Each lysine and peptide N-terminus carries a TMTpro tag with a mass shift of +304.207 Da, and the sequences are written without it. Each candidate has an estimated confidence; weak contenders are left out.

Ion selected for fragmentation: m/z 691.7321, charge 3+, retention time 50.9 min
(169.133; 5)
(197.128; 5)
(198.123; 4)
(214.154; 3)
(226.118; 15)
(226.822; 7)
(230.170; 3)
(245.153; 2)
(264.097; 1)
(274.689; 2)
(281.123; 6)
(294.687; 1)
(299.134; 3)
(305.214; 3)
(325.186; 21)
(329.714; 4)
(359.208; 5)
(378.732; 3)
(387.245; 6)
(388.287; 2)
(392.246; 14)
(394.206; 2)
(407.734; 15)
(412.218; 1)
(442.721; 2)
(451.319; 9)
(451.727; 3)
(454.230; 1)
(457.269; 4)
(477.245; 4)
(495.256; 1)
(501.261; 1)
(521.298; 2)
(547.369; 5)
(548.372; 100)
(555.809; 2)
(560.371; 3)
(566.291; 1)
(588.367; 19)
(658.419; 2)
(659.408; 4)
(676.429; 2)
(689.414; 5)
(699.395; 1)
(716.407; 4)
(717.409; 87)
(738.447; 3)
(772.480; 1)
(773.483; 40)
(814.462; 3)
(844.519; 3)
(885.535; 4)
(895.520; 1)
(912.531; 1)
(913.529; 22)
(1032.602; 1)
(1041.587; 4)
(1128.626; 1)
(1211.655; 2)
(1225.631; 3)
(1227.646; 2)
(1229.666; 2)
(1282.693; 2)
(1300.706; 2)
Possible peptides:
  SPVEPVQSTAPQPK - secure
Modified residues: only the fixed ones
Mass error: -0.9 ppm
Matched intensity: 81%
Precursor neutral mass: 2072.174 Da
Order not fixed by the main ion series: P2-V3
Ions assigned: 169.13 (int(PV-CO)), 197.13 (int(PV)), 198.12 (int(PQ-CO)), 226.12 (int(PQ)), 274.69 (y2++), 305.21 (intact tag), 325.19 (int(PVQ)), 378.73 (y4-NH3++), 387.25 (y4++), 392.25 (b1), 394.21 (int(APQP)), 412.22 (int(PVQS)), 451.32 (y1), 454.23 (int(EPVQ)), 548.37 (y2), 560.37 (a3), 588.37 (b3), 658.42 (y3-H2O), 659.41 (y3-NH3), 676.43 (y3), 689.41 (a4), 699.40 (b4-H2O), 717.41 (b4), 773.48 (y4), 814.46 (b5), 844.52 (y5), 885.54 (a6), 895.52 (b6-H2O), 913.53 (b6), 1032.60 (y7), 1041.59 (b7), 1128.63 (b8), 1211.66 (b9-H2O), 1229.67 (b9), 1282.69 (b10-H2O), 1300.71 (b10)

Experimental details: Enzyme used for proteolysis: trypsin. The experiment used Orbitrap Fusion Lumos as its mass spectrometer.